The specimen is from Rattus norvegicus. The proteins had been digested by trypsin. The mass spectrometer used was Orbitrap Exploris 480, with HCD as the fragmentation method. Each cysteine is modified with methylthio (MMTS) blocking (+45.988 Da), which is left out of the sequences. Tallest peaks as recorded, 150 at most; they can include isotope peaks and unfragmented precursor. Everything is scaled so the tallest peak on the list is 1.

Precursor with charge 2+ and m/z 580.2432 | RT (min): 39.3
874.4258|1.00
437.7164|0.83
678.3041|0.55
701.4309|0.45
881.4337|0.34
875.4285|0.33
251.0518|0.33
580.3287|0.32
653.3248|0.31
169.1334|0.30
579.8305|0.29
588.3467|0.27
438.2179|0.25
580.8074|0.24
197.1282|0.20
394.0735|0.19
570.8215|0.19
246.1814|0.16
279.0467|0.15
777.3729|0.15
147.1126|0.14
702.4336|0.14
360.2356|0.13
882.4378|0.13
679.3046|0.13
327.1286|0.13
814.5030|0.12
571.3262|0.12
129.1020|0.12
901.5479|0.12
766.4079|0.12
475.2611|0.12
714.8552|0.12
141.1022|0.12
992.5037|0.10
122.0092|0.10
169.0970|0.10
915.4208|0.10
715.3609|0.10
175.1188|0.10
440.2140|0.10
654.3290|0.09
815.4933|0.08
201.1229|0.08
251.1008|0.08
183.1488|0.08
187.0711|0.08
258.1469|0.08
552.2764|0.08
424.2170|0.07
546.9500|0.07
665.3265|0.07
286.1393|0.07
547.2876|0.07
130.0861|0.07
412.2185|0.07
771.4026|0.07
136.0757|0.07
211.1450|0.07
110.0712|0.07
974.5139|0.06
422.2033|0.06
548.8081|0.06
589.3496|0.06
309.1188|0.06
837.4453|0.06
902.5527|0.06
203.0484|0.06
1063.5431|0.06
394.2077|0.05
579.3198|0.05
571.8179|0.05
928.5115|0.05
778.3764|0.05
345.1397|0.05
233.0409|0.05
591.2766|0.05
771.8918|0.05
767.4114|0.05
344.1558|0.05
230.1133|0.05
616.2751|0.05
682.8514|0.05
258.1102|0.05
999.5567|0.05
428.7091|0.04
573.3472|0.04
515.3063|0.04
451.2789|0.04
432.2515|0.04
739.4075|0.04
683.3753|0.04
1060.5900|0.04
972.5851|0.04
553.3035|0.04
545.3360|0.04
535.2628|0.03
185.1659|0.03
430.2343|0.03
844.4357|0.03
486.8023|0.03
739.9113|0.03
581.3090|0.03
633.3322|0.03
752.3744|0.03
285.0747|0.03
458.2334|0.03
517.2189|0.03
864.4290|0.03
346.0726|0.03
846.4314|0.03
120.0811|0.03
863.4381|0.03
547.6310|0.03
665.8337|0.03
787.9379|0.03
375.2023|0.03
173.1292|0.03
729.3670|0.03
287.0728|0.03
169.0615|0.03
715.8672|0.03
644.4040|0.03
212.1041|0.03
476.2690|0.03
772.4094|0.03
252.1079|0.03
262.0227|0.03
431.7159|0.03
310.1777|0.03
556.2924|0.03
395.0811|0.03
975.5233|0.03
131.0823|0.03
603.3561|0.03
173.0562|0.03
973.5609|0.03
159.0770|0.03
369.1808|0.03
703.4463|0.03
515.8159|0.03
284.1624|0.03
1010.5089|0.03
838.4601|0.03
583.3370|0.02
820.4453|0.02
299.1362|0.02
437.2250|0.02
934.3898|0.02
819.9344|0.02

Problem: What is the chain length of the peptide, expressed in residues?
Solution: Residue count: 9.

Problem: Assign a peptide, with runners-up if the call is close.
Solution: CEDITQNYK (confident)

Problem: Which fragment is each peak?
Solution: 881.4337: y7, 251.0518: a2, 653.3248: y5, 394.0735: b3, 279.0467: b2, 147.1126: y1, 882.4378: y7 13C, 129.1020: y1-H2O, 766.4079: y6, 122.0092: a1, 654.3290: y5 13C, 552.2764: y4, 424.2170: y3, 130.0861: y1-NH3, 136.0757: immonium Y, 767.4114: y6 13C, 310.1777: y2
Looks chimeric with: DGIPVSSEAER (2+), giving 173.0562: b2, 175.1188: y1, 286.1393: b3, 591.2766: y5, 678.3041: y6, 777.3729: y7, 874.4258: y8